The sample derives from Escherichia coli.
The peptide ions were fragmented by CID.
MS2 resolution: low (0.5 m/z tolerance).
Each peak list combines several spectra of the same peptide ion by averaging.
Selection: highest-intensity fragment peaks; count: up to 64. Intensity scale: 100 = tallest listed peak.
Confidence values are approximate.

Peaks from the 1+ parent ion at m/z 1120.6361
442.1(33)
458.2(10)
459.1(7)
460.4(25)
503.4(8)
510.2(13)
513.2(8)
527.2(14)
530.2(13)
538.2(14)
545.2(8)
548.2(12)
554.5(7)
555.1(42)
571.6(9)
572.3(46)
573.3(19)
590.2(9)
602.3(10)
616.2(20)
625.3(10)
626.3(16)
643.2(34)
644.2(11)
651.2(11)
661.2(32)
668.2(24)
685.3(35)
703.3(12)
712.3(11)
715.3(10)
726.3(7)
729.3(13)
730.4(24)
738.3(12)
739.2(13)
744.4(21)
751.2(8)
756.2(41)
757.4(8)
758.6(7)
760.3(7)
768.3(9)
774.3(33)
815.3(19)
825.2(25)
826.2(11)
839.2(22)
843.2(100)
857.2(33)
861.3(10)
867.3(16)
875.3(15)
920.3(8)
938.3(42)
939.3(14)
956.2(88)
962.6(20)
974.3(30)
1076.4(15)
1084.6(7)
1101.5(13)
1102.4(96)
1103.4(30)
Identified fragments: 530.2 b6-18, 548.2 b6, 643.2 b7-18, 644.2 b7-18 isotope, 661.2 b7, 756.2 b8-18, 774.3 b8, 815.3 y8, 857.2 b9-18, 875.3 b9, 962.6 y9, 974.3 b10, 1102.4 precursor-18
Ranking:
- ASFGGQIITVK [0.99]
Mods: none; Molecular formula: C51H85N13O15; Share of listed intensity explained: 29%